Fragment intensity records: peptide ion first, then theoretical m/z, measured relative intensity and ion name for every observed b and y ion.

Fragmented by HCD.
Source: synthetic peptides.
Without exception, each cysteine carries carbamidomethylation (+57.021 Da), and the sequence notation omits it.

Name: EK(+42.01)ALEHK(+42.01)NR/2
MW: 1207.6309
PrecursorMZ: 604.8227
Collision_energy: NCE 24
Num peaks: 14
175.119 2 y1
289.162 2 y2
300.155 7 b2
371.193 6 b3
455.249 7 y7^2
459.267 4 y3
484.277 2 b4
540.301 8 y8^2
596.326 100 y4
613.319 2 b5
725.369 13 y5
750.378 1 b6
838.453 11 y6
909.490 18 y7

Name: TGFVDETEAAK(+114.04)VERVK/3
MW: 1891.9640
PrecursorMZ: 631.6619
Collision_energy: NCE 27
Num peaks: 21
147.113 2 y1
159.076 11 b2
306.145 21 b3
402.282 3 y3
405.213 4 b4
507.806 2 y8^2
520.240 2 b5
531.325 2 y4
572.328 2 y9^2
622.852 12 y10^2
630.393 4 y5
687.373 16 y11^2
744.886 100 y12^2
794.420 93 y13^2
867.955 36 y14^2
872.531 3 y6
896.465 26 y15^2
943.568 3 y7
1014.605 3 y8
1143.648 1 y9
1244.696 1 y10

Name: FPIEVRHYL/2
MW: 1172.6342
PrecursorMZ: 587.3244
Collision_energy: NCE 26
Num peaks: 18
132.102 3 y1
245.128 14 b2
295.165 7 y2
358.213 3 b3
408.722 2 y6^2
432.224 2 y3
440.245 7 b7^2
465.264 9 y7^2
487.255 4 b4
513.790 100 y8^2
521.777 16 b8^2
588.325 7 y4
687.394 10 y5
742.425 3 b6
816.436 30 y6
879.484 9 b7
929.520 36 y7
1026.573 10 y8

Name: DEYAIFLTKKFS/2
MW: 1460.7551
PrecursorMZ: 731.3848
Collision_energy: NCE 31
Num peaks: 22
245.077 83 b2
253.118 20 y2
381.213 21 y3
408.140 98 b3
435.758 6 y7^2
479.177 100 b4
492.300 7 y8^2
509.308 21 y4
527.818 9 y9^2
592.261 22 b5
609.350 20 y10^2
610.356 22 y5
673.871 6 y11^2
678.864 12 b11^2
723.440 24 y6
739.330 11 b6
870.508 58 y7
983.592 24 y8
1054.630 18 y9
1081.556 2 b9
1209.651 7 b10
1217.693 6 y10

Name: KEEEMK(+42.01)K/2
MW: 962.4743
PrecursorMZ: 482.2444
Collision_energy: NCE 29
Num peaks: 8
147.113 46 y1
317.218 28 y2
448.259 18 y3
577.301 12 y4
647.271 15 b5
706.344 66 y5
817.376 37 b6
835.387 100 y6

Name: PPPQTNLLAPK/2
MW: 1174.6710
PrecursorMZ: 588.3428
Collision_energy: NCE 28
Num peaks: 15
195.113 6 b2
244.166 29 y2
315.203 6 y3
420.224 2 b4
428.287 1 y4
491.290 27 y9^2
539.816 100 y10^2
635.315 1 b6
748.399 4 b7
756.461 4 y7
861.483 5 b8
884.520 2 y8
932.520 17 b9
981.573 29 y9
1078.625 7 y10

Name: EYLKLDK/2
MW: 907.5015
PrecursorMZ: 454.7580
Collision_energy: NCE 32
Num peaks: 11
147.113 60 y1
262.140 69 y2
293.113 23 b2
308.705 17 y5^2
375.224 100 y3
390.237 13 y6^2
503.319 86 y4
616.403 78 y5
647.376 4 b5
762.403 12 b6
779.466 13 y6

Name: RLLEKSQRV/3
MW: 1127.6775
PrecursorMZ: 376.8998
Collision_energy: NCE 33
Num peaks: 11
270.192 35 b2
274.187 6 y2
309.190 3 y5^2
364.227 3 b6^2
383.277 49 b3
402.246 21 y3
489.278 100 y4
512.319 38 b4
617.373 18 y5
640.414 7 b5
746.416 5 y6

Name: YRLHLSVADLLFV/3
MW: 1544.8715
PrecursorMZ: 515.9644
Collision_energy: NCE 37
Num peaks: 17
118.086 14 y1
265.155 22 y2
285.661 2 b4^2
320.172 2 b2
342.203 5 b5^2
385.719 22 b6^2
433.256 2 b3
435.253 11 b7^2
470.772 9 b8^2
528.285 100 b9^2
570.315 11 b4
584.827 6 b10^2
683.399 7 b5
770.431 4 b6
940.536 1 b8
1055.563 39 b9
1168.647 8 b10

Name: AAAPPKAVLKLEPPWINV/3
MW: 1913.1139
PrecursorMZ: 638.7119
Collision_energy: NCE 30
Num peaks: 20
118.086 11 y1
143.081 11 b2
214.119 17 b3
232.129 64 y2
311.171 4 b4
345.213 7 y3
530.847 2 b11^2
595.369 20 b12^2
607.356 4 b7
643.895 32 b13^2
692.422 7 b14^2
706.425 7 b8
725.398 12 y6
785.461 100 b15^2
819.509 8 b9
842.003 47 b16^2
899.025 9 b17^2
947.604 2 b10
1060.688 3 b11
1189.730 8 b12

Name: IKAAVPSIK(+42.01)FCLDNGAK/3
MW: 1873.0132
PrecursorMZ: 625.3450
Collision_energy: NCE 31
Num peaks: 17
147.113 16 y1
242.186 7 b2
275.171 12 y3
389.214 15 y4
462.716 9 y8^2
483.329 40 b5
504.241 17 y5
547.769 16 y9^2
617.325 26 y6
667.414 20 b7
696.353 33 y12^2
777.356 61 y7
780.498 19 b8
924.424 100 y8
950.603 7 b9
1094.530 40 y9
1207.614 5 y10

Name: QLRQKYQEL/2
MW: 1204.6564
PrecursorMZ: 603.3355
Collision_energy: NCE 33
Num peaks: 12
132.102 26 y1
389.203 11 y3
398.251 27 b3
409.238 30 b6^2
473.267 24 b7^2
526.310 73 b4
537.788 64 b8^2
654.405 100 b5
680.361 9 y5
817.468 67 b6
945.526 50 b7
964.521 25 y7